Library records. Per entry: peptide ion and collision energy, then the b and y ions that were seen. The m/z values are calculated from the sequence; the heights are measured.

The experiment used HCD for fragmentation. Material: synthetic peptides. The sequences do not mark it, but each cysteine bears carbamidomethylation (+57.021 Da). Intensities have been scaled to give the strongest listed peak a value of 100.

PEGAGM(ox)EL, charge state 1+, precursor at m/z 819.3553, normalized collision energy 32
(227.1026,42%) b2
(261.1445,14%) y2
(284.1241,100%) b3
(355.1612,88%) b4
(408.1799,27%) y3
(412.1827,27%) b5
(465.2014,17%) y4
(536.2385,9%) y5
(559.2181,35%) b6
(593.2599,36%) y6
(688.2607,49%) b7
(722.3026,12%) y7

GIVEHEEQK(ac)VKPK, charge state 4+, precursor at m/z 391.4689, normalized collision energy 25
(147.1128,4%) y1
(171.1128,9%) b2
(244.1656,14%) y2
(321.2209,2%) y5^2
(372.2605,5%) y3
(385.2502,2%) y6^2
(388.8839,20%) y9^3
(431.8981,9%) y10^3
(461.7169,2%) b8^2
(464.9209,100%) y11^3
(471.3289,10%) y4
(514.2928,6%) y8^2
(582.8222,32%) y9^2
(641.4344,5%) y5
(647.3435,10%) y10^2
(922.4265,2%) b8

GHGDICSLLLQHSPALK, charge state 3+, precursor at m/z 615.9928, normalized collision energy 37
(147.1128,49%) y1
(195.0876,100%) b2
(252.1091,8%) b3
(260.1969,31%) y2
(320.6290,5%) b6^2
(326.6925,10%) y6^2
(331.2340,7%) y3
(364.1451,6%) b7^2
(367.1360,25%) b4
(428.2867,83%) y4
(447.2638,6%) y8^2
(480.2201,26%) b5
(503.8058,4%) y9^2
(515.3188,44%) y5
(640.2508,17%) b6
(652.3777,41%) y6
(709.8459,6%) b13^2
(727.2828,45%) b7
(780.4363,17%) y7
(826.4454,3%) y15^2
(840.3669,42%) b8
(893.5203,29%) y8
(953.4509,24%) b9
(1006.6044,15%) y9
(1066.5350,8%) b10
(1119.6885,4%) y10
(1194.5936,8%) b11

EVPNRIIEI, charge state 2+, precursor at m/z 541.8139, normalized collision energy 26
(132.1019,8%) y1
(229.1183,15%) b2
(261.1445,6%) y2
(374.2286,2%) y3
(427.7584,100%) y7^2
(476.2665,1%) b8^2
(709.3992,3%) b6
(757.4567,3%) y6
(822.4832,11%) b7
(854.5094,79%) y7
(951.5258,5%) b8

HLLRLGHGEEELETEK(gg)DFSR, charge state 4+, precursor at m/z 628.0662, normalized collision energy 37
(175.1190,15%) y1
(251.1503,21%) b2
(262.1510,12%) y2
(381.5403,4%) b10^3
(383.6957,3%) y5^2
(409.2194,29%) y3
(414.2536,8%) b7^2
(424.5546,9%) b11^3
(442.7643,5%) b8^2
(498.7409,5%) y7^2
(507.2856,16%) b9^2
(524.2463,44%) y4
(571.8069,35%) b10^2
(636.3282,100%) b11^2
(690.4410,6%) b6
(692.8702,24%) b12^2
(757.3915,14%) b13^2
(766.3842,28%) y5
(827.4999,7%) b7
(872.4366,3%) b15^2
(895.4268,17%) y6
(993.5056,4%) b16^2
(996.4745,26%) y7
(1125.5171,7%) y8

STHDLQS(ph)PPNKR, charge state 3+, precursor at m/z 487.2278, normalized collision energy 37
(175.1190,27%) y1
(189.0870,9%) b2
(257.6584,7%) y4^2
(303.2139,5%) y2
(306.1848,26%) y5^2
(326.1459,6%) b3
(417.2568,14%) y3
(441.1729,30%) b4
(514.3096,100%) y4
(554.2569,15%) b5
(611.3624,42%) y5
(778.3607,3%) y6

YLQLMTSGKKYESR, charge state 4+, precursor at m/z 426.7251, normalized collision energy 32
(175.1190,10%) y1
(262.1510,38%) y2
(277.1547,18%) b2
(277.6321,2%) y4^2
(318.8383,5%) y8^3
(341.6796,9%) y5^2
(352.5208,6%) y9^3
(391.1936,13%) y3
(396.2010,6%) y10^3
(405.2133,42%) b3
(405.7271,8%) y6^2
(433.8957,1%) y11^3
(434.2378,29%) y7^2
(477.7538,66%) y8^2
(514.2766,1%) y13^3
(518.2973,11%) b4
(528.2776,100%) y9^2
(554.2569,42%) y4
(593.7979,45%) y10^2
(650.3399,30%) y11^2
(682.3519,28%) y5
(714.3692,4%) y12^2
(810.4468,3%) y6
(867.4683,6%) y7
(954.5003,4%) y8
(1055.5480,4%) y9

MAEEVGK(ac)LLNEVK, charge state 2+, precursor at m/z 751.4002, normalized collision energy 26
(147.1128,10%) y1
(203.0849,18%) b2
(246.1812,8%) y2
(332.1275,18%) b3
(375.2238,4%) y3
(461.1701,29%) b4
(489.2667,20%) y4
(521.3188,5%) y9^2
(560.2385,13%) b5
(585.8401,2%) y10^2
(602.3508,18%) y5
(617.2599,2%) b6
(650.3614,6%) y11^2
(685.8799,3%) y12^2
(715.4349,25%) y6
(787.3655,7%) b7
(885.5404,12%) y7
(900.4495,7%) b8
(942.5618,100%) y8
(1013.5336,5%) b9
(1041.6302,37%) y9
(1170.6729,20%) y10
(1256.6191,4%) b11
(1299.7155,13%) y11
(1355.6875,2%) b12
(1370.7526,5%) y12

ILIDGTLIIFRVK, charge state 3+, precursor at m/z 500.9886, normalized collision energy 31
(147.1128,7%) y1
(227.1754,48%) b2
(246.1812,2%) y2
(402.2823,7%) y3
(523.8397,28%) y9^2
(549.3508,37%) y4
(581.3531,42%) y10^2
(613.3555,11%) b6
(637.8952,100%) y11^2
(662.4348,69%) y5
(694.4372,29%) y12^2
(775.5189,48%) y6
(888.6029,22%) y7
(989.6506,3%) y8
(1046.6721,13%) y9
(1161.6990,21%) y10

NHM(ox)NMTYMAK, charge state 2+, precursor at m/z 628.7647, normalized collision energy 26
(147.1128,39%) y1
(218.1499,33%) y2
(252.1091,100%) b2
(349.1904,22%) y3
(399.1445,13%) b3
(454.6731,10%) b7^2
(512.2537,9%) y4
(571.7432,79%) y9^2
(613.3014,11%) y5
(644.2279,10%) b5
(744.3419,9%) y6
(745.2756,10%) b6
(858.3848,36%) y7
(908.3389,14%) b7
(1005.4202,77%) y8
(1039.3794,20%) b8
(1110.4165,18%) b9

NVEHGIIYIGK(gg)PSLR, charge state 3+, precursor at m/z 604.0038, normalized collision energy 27
(175.1190,4%) y1
(214.1186,5%) b2
(236.6475,11%) y4^2
(288.2030,1%) y2
(357.7165,9%) y5^2
(375.2350,2%) y3
(382.2085,3%) b7^2
(386.2272,14%) y6^2
(442.7693,18%) y7^2
(463.7402,9%) b8^2
(472.2878,100%) y4
(480.2201,3%) b4
(524.3009,7%) y8^2
(537.2416,6%) b5
(580.8430,2%) y9^2
(650.3256,24%) b6
(669.8619,8%) b11^2
(714.4257,12%) y5
(734.4252,9%) y12^2
(763.4097,53%) b7
(771.4471,95%) y6
(798.9465,9%) y13^2
(884.5312,24%) y7
(926.4730,61%) b8
(1039.5571,19%) b9
(1047.5946,11%) y8
(1096.5786,5%) b10
(1160.6786,2%) y9
(1338.7164,3%) b11

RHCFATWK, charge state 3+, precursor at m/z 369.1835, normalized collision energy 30
(147.1128,55%) y1
(147.5873,68%) b2^2
(227.6026,64%) b3^2
(294.1673,100%) b2
(301.1368,48%) b4^2
(333.1921,73%) y2
(336.6554,23%) b5^2
(387.1792,2%) b6^2
(434.2398,45%) y3
(454.1979,77%) b3
(505.2769,48%) y4
(601.2664,21%) b4
(652.3453,18%) y5
(672.3035,25%) b5
(773.3511,20%) b6
(812.3760,5%) y6

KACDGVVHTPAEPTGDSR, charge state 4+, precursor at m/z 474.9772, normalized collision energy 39
(175.1190,42%) y1
(200.1394,4%) b2
(262.1510,100%) y2
(316.6536,10%) y6^2
(360.1700,3%) b3
(377.1779,6%) y3
(434.1994,41%) y4
(475.1969,11%) b4
(484.7346,22%) b9^2
(532.2184,4%) b5
(533.2609,4%) b10^2
(535.2471,31%) y5
(568.7795,6%) b11^2
(631.2868,11%) b6
(632.2998,19%) y6
(633.3008,8%) b12^2
(633.8073,3%) y12^2
(730.3552,20%) b7
(867.4141,3%) b8
(968.4619,5%) b9

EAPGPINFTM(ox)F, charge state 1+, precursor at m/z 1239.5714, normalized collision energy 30
(201.0870,1%) b2
(313.1216,22%) y2
(355.1612,2%) b4
(414.1693,19%) y3
(561.2377,5%) y4
(565.2980,5%) b6
(675.2807,11%) y5
(679.3409,4%) b7
(826.4094,8%) b8
(885.4175,19%) y7
(927.4570,5%) b9
(942.4390,5%) y8
(1039.4917,100%) y9
(1074.4924,2%) b10
(1110.5288,2%) y10